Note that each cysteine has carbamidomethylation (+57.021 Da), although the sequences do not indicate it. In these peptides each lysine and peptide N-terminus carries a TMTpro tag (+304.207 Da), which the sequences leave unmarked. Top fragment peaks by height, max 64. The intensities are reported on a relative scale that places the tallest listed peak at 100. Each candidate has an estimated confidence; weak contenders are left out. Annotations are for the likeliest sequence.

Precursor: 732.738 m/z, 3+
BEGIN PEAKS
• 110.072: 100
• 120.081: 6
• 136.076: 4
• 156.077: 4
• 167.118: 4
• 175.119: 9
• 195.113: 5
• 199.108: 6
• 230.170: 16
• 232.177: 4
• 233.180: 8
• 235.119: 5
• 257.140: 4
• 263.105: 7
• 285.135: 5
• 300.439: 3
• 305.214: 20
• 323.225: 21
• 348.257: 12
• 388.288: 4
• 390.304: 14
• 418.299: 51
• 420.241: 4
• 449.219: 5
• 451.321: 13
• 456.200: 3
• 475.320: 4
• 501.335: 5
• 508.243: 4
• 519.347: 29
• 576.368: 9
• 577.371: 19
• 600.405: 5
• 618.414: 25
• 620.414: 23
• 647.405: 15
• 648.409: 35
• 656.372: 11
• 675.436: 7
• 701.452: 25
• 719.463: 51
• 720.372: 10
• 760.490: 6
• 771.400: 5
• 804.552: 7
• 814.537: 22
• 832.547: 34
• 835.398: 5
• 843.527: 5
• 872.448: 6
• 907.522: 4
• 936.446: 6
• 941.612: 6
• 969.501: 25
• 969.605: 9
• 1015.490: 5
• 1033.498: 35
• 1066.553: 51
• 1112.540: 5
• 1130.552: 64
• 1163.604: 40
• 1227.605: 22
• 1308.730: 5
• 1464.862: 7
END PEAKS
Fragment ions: 110.072 -> Imm-H; 167.118 -> int(PP-CO); 195.113 -> int(PP); 199.108 -> int(PT); 235.119 -> int(HP); 263.105 -> y2; 305.214 -> whole tag; 390.304 -> a1; 418.299 -> b1; 501.335 -> b2-H2O; 508.243 -> y9-H2O^2+; 519.347 -> b2; 600.405 -> b3-H2O; 618.414 -> b3; 701.452 -> b4-H2O; 719.463 -> b4; 720.372 -> y6; 804.552 -> a5; 814.537 -> b5-H2O; 832.547 -> b5; 835.398 -> y7; 936.446 -> y8; 941.612 -> a6; 969.605 -> b6; 1015.490 -> y9-H2O; 1033.498 -> y9; 1112.540 -> y10-H2O; 1130.552 -> y10; 1227.605 -> y11
Call: LTVTLHPPPTDSTLRP(+15.99)M (confidence 70%); else LTVTLHPPPTDSTLRPM(+15.99) (confidence 25%)
The site of the modification is ambiguous.
Observed mass: 2195.192 Da

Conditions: The origin of the sample is Homo sapiens. Proteolysis was carried out with trypsin. Which instrument? Q Exactive HF-X. Where isotope peaks gave a fragment's charge, it was converted to its singly charged m/z.